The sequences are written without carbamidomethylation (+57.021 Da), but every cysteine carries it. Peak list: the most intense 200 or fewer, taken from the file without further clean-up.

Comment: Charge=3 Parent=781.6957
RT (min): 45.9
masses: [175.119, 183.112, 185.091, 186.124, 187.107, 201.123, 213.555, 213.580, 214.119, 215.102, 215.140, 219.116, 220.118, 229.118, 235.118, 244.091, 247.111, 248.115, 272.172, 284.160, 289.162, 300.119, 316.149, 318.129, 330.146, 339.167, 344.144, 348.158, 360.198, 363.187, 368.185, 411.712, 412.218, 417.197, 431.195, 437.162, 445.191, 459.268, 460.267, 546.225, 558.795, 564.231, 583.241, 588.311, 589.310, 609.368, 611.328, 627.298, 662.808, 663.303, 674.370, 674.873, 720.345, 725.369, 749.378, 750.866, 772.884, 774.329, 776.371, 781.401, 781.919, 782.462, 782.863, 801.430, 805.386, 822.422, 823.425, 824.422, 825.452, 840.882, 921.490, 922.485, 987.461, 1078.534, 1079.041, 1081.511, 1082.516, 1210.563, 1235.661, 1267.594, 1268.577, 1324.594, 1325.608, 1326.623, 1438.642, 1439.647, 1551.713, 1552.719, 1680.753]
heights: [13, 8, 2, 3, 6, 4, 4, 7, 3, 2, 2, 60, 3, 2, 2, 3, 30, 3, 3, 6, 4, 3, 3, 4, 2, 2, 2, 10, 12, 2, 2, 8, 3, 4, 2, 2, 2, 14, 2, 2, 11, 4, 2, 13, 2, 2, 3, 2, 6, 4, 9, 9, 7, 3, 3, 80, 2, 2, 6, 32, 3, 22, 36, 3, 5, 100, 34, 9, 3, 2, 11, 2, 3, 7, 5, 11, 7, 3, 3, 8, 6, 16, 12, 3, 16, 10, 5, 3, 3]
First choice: M(+15.99)VTTDVELNGGECVPHEVANR
P(correct): 0.99
PTMs: oxidation on M1
Calculated mass: 2342.0631 Da
Precursor mass error: +0.9 ppm
Cleavages seen: 18 of 20
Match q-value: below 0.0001
From protein: CYRIA/CYRIB Rac1 binding domain-containing protein (DPMN_083434, A0A9D3Y9B9)
Neutral mass: 2342.065 Da
Fragment ions: 822.422 [y7], 219.116 [a2], 823.425 [y7+i], 247.111 [b2], 1324.594 [y12], 1438.642 [y13], 459.268 [y4], 588.311 [y5], 175.119 [y1], 1325.608 [y12+i], 360.198 [y3], 1081.511 [y9], 921.490 [y8], 348.158 [b3], 1439.647 [y13+i], 824.422 [y7+2i], 411.712 [y7²⁺], 183.112 [b2-CH4SO], 1267.594 [y11], 1082.516 [y9+i], 662.808 [y12²⁺], 284.160 [b3-CH4SO], 187.107 [internal DV-CO], 776.371 [y14²⁺], 1551.713 [y14], 805.386 [y7-NH3], 201.123 [internal VT], 318.129 [internal TTD], 417.197 [internal VTTD], 564.231 [b5], 289.162 [y2], 220.118 [a2+i], 725.369 [y6], 1552.719 [y14+i], 300.119 [internal TTD-H2O], 248.115 [b2+i], 316.149 [internal TDV], 1210.563 [y10], 1680.753 [y15], 244.091 [internal GGE], 460.267 [y4+i], 546.225 [b5-H2O], 589.310 [y5+i], 330.146 [b3-H2O], 235.118 [internal PH], 215.102 [internal DV], 445.191 [internal TDVE], 774.329 [b7-H2O], 229.118 [internal VE], 840.882 [y15²⁺], 344.144 [internal DVE], 363.187 [y6²⁺], 431.195 [b4-H2O]

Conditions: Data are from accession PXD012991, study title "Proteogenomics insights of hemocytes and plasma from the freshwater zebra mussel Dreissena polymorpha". Sampled organism(s): Dreissena polymorpha. Cleavage enzyme: trypsin. Measurements were performed with Q Exactive as the instrument.